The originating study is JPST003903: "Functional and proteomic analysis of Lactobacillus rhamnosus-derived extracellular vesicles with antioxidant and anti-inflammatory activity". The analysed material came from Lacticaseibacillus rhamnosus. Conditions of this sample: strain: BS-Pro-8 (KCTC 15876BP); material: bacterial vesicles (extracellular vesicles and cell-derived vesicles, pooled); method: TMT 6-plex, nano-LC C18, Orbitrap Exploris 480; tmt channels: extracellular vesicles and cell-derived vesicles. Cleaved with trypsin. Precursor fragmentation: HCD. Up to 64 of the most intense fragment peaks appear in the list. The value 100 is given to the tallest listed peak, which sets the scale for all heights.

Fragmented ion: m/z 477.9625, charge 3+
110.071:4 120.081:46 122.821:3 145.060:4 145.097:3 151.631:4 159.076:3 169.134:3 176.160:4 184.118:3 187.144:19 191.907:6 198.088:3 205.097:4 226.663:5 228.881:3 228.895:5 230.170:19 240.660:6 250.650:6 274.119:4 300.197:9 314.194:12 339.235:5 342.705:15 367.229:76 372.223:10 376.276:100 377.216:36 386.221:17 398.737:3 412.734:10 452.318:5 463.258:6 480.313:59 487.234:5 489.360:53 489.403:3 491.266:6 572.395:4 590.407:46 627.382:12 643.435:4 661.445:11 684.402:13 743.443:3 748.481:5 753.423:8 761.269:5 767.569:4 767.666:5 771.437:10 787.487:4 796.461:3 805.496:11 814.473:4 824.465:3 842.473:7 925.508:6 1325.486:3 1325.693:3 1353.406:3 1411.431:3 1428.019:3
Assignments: 376.276 is y1; 489.360 is y2; 590.407 is y3; 661.445 is y4; 748.481 is y5; 805.496 is y6; 367.229 is b1; 184.118 is b1++; 480.313 is b2; 240.660 is b2++; 627.382 is b3; 314.194 is b3++; 684.402 is b4; 342.705 is b4++; 771.437 is b5; 386.221 is b5++; 842.473 is b6; 572.395 is y3-H2O; 643.435 is y4-H2O; 787.487 is y6-H2O; 753.423 is b5-H2O; 377.216 is b5-H2O++; 824.465 is b6-H2O; 412.734 is b6-H2O++; 925.508 is b7-H2O; 463.258 is b7-H2O++; 339.235 is a1; 452.318 is a2; 743.443 is a5; 814.473 is a6; 145.060 is internal-GS; 159.076 is internal-SA; 205.097 is internal-FG; 110.071 is immonium H; 120.081 is immonium F; 230.170 is whole tag
Shortlist:
1. [TMT6plex]-HIFGSATIK[TMT6plex] 99%
Modifications: a TMT 6/10/11-plex tag on the N-terminus and a TMT 6/10/11-plex tag on K9
Monoisotopic mass: 1430.8651 Da
Error: +0.4 ppm
Intensity explained: 83%
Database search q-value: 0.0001